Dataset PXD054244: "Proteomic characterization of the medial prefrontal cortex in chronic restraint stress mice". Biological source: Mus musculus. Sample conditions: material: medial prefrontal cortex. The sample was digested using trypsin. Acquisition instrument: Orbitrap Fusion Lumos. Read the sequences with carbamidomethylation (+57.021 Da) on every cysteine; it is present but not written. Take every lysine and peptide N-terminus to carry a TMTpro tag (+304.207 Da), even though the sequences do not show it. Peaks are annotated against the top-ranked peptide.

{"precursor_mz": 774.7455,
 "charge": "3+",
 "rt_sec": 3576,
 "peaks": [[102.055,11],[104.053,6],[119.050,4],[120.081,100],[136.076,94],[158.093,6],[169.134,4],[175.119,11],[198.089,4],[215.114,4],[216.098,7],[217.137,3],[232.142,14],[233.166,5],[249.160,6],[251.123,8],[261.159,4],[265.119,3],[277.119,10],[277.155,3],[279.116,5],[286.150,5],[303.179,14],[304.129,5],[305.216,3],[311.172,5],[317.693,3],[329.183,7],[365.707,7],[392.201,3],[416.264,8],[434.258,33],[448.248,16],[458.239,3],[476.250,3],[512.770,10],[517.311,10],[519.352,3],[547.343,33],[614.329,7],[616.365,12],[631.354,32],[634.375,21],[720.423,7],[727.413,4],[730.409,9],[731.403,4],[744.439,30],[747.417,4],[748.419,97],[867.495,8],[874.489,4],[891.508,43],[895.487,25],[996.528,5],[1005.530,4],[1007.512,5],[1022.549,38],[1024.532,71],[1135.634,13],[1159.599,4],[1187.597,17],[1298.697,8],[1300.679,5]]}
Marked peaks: 120.081 immonium F; 748.419 b4+; 136.076 immonium Y; 1024.532 b6+; 891.508 y8+; 1022.549 y9+; 547.343 b2+; 434.258 b1+; 631.354 y6+; 744.439 y7+; 895.487 b5+; 634.375 b3+; 1187.597 b7+; 232.142 y2+; 303.179 y3+; 1135.634 y10+; 616.365 b3-H2O+; 102.055 immonium E; 175.119 y1+; 277.119 internal FE; 517.311 y5+; 730.409 b4-H2O+; 1298.697 y11+; 416.264 y4+; 251.123 internal MF-CO; 867.495 a5+; 329.183 internal LNT; 614.329 y6-NH3+; 216.098 internal NT; 720.423 a4+; 249.160 internal YL-CO; 158.093 y1-NH3+; 104.053 immonium M; 311.172 internal LNT-H2O; 1007.512 b6-NH3+; 279.116 internal MF; 286.150 y3-NH3+; 1300.679 b8+; 233.166 internal FL-CO; 874.489 y8-NH3+; 727.413 y7-NH3+; 215.114 y2-NH3+; 261.159 internal FL; 198.089 internal NT-H2O; 1005.530 y9-NH3+; 1159.599 a7+; 277.155 internal YL; 519.352 a2+; 305.216 intact tag; 392.201 internal LMF; 476.250 internal FLNT
First choice: EISNFEYLMFLNTIAGR [very strong, 99%]
Mods: only the fixed ones
Monoisotopic mass: 2321.2050 Da
Precursor mass error: +4.1 ppm